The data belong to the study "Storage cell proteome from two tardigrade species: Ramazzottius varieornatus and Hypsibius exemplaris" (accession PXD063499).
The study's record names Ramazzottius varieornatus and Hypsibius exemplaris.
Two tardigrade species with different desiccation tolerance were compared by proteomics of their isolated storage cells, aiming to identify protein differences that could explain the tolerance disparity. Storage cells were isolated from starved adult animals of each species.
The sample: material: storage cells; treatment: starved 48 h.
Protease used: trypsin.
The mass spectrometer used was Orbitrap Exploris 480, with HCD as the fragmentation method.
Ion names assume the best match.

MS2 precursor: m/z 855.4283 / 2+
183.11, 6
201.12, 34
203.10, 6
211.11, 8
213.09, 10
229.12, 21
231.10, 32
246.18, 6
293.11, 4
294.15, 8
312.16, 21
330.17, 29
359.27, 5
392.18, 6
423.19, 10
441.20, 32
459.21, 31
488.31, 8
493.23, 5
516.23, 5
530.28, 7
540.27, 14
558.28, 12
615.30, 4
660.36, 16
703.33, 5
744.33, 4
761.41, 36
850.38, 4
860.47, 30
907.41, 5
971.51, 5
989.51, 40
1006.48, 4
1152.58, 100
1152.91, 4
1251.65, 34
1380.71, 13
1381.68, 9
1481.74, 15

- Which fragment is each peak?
  246.18: y2 +VK, 359.27: y3 +L, 488.31: y4 +E, 660.36: y6 +GD, 761.41: y7 +T, 860.47: y8 +V, 989.51: y9 +E, 1152.58: y10 +Y, 1251.65: y11 +V, 1481.74: y13 +TE, 229.12: b2 +EV, 330.17: b3 +T, 459.21: b4 +E, 558.28: b5 +V, 850.38: b7 +YE, 971.51: y9-18, 211.11: b2-18, 312.16: b3-18, 441.20: b4-18, 540.27: b5-18, 703.33: b6-18, 201.12: a2, 530.28: a5, 203.10: internal TE-28, 213.09: internal TE-18, 231.10: internal TE, 293.11: internal YE, 392.18: internal EVY, 493.23: internal TEVY

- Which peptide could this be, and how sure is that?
  EVTEVYEVTGDELVK, probability 99%

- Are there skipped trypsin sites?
  No missed sites.